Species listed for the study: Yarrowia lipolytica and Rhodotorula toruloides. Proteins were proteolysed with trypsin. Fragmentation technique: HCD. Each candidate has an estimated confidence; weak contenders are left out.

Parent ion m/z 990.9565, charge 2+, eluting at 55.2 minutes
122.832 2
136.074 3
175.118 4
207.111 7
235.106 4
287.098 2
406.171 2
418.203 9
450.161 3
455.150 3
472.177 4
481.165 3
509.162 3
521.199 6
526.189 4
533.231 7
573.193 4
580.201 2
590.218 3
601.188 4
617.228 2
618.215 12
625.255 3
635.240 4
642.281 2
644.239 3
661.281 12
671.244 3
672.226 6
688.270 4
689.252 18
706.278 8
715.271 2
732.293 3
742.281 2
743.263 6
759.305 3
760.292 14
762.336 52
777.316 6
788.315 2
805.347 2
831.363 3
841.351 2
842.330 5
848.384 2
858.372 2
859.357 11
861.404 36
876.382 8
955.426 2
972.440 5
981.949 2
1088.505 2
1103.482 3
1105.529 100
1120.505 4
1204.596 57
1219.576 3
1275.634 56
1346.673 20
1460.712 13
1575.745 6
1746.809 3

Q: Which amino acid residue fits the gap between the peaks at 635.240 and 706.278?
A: Spacing 71.038 -> alanine (A), residue mass 71.037.

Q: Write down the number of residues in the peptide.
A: It contains 18 residues.

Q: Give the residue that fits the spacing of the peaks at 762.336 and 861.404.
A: Observed difference: 99.068. Matching residue: valine (V). Residue mass: 99.068.

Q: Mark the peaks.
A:
| m/z | ion |
|---|---|
| 175.118 | y1 +R |
| 418.203 | y3 +NE |
| 533.231 | y4 +D |
| 762.336 | y6 +TQ |
| 861.404 | y7 +V |
| 1105.529 | y9 +LM |
| 1204.596 | y10 +V |
| 1275.634 | y11 +A |
| 1346.673 | y12 +A |
| 1460.712 | y13 +N |
| 1575.745 | y14 +D |
| 1746.809 | y16 +GN |
| 235.106 | b2 +AY |
| 406.171 | b4 +GN |
| 521.199 | b5 +D |
| 635.240 | b6 +N |
| 706.278 | b7 +A |
| 777.316 | b8 +A |
| 876.382 | b9 +V |
| 1120.505 | b11 +LM |
| 1219.576 | b12 +V |
| 1088.505 | y9-NH3 |
| 617.228 | b6-H2O |
| 618.215 | b6-NH3 |
| 688.270 | b7-H2O |
| 689.252 | b7-NH3 |
| 759.305 | b8-H2O |
| 760.292 | b8-NH3 |
| 858.372 | b9-H2O |
| 859.357 | b9-NH3 |
| 972.440 | b10-NH3 |
| 1103.482 | b11-NH3 |
| 207.111 | a2 |
| 848.384 | a9 |
| 981.949 | p-H2O++ |
| 287.098 | internal-GND |
| 450.161 | internal-YGND |
| 136.074 | imm. Y |

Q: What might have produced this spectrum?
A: AYGNDNAAVLMVTQDNER [confident]